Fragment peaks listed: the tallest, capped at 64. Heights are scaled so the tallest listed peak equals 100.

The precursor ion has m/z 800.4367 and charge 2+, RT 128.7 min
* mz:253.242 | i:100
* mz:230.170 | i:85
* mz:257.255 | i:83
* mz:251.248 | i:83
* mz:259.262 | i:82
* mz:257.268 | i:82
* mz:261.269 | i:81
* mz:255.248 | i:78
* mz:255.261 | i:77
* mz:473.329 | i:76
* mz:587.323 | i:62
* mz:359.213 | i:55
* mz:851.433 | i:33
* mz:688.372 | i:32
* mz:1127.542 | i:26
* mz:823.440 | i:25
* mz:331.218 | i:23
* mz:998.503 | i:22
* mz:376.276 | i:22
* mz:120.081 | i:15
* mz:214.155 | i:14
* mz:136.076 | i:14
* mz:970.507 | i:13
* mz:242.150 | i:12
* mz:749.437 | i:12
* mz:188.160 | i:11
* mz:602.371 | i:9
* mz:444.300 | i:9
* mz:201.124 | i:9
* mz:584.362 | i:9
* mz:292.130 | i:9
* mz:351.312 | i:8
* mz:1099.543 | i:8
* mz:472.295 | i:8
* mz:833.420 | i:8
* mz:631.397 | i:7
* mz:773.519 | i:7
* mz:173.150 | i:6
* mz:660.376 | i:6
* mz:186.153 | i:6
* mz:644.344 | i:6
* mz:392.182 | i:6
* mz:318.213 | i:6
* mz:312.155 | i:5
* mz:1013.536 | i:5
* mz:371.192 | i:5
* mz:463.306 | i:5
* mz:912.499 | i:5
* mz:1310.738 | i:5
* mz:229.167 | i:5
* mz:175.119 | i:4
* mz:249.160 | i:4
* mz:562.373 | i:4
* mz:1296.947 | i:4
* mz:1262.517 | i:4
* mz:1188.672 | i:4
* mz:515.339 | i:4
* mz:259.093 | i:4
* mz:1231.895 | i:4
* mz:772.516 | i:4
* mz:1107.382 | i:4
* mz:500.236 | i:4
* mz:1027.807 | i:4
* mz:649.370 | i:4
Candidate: (+229.16)-ELDTYFEPK(+229.16) - 0.99
Modifications: a TMT 6/10/11-plex tag on the N-terminus and a TMT 6/10/11-plex tag on K9 | Theoretical neutral mass: 1598.8598 Da | Backbone bonds with an ion: 8 of 8 | Source protein: Uncharacterized protein (MGAL_10B058249, A0A8B6GVH8) | Species: Mytilus galloprovincialis
What each peak is: 376.276 -> y1; 473.329 -> y2; 602.371 -> y3; 749.437 -> y4; 912.499 -> y5; 359.213 -> b1; 472.295 -> b2; 587.323 -> b3; 688.372 -> b4; 851.433 -> b5; 998.503 -> b6; 1127.542 -> b7; 584.362 -> y3-H2O; 833.420 -> b5-H2O; 331.218 -> a1; 444.300 -> a2; 660.376 -> a4; 823.440 -> a5; 970.507 -> a6; 1099.543 -> a7; 120.081 -> immonium F; 136.076 -> immonium Y; 230.170 -> tag ion

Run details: The biological material was derived from Mytilus galloprovincialis. Sample conditions: material: oocytes; multiplexed conditions: seawater control, DMSO 1.5 M, ethylene glycol 1.5 M, each cryoprotectant with flash freezing or monitored slow freezing; fraction: 3. Proteolysis: trypsin. Note that the instrument was LTQ Orbitrap Elite.